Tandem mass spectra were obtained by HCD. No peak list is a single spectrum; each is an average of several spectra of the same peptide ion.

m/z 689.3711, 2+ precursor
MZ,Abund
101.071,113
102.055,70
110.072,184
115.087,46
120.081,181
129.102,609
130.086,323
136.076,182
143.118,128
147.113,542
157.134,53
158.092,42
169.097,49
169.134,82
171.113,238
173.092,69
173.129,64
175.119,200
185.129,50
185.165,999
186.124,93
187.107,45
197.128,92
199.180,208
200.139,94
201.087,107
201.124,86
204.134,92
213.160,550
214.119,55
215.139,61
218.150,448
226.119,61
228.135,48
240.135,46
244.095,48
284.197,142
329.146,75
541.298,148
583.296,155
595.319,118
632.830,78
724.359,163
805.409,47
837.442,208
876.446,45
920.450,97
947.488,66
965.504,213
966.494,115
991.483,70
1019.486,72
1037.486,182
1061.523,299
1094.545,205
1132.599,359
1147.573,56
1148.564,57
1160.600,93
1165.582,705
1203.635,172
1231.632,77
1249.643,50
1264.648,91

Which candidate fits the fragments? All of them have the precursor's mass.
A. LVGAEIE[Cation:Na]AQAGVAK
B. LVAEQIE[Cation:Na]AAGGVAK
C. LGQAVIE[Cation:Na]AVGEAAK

It's B: LVAEQIE[Cation:Na]AAGGVAK.

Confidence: firm, 99%
Labelled peaks: y1 147.113, y2 218.150, y8 724.359, y9 837.442, y10 965.504, y11 1094.545, y12 1165.582, y12²⁺ 583.296, y13 1264.648, y13²⁺ 632.830, b2 213.160, b3 284.197, b5 541.298, b7 805.409, b8 876.446, b9 947.488, b11 1061.523, b12 1160.600, b13 1231.632, y1-H2O 129.102, y1-NH3 130.086, y2-H2O 200.139, y2-NH3 201.124, y12-H2O 1147.573, y12-NH3 1148.564, a2 185.165, a12 1132.599, a13 1203.635, VA-CO internal 143.118, VA internal 171.113, AE-CO internal 173.092, AE internal 201.087, GGV internal 214.119, GVA internal 228.135, AEQ internal 329.146, immonium Q 101.071, immonium E 102.055, y10 13C 966.494